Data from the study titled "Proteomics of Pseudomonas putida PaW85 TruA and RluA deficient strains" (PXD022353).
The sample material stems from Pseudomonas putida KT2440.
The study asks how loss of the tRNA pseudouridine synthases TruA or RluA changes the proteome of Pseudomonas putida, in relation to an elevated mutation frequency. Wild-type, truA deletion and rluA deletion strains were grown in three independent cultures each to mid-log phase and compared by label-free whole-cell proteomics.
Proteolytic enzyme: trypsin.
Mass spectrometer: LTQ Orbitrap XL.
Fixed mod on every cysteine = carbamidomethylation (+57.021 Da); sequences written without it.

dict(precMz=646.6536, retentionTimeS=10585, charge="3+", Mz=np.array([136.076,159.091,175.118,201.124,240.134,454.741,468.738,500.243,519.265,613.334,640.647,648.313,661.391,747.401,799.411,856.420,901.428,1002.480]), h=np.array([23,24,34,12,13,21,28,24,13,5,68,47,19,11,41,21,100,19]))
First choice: RVEDLWHTPQEWWR
P(correct): 0.90
Modifications: none | Monoisotopic mass: 1936.9333 Da | Matched intensity: 68% | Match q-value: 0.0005 | Neutral mass: 1936.939 Da | Order taken from the database: R1-D4, P9-W13
Ions assigned:
159.091 imm W
175.118 y(1)
468.738 b(7)++
500.243 b(4)
519.265 b(8)++
613.334 b(5)
640.647 parent-H2O+++
799.411 b(6)
901.428 y(6)
1002.480 y(7)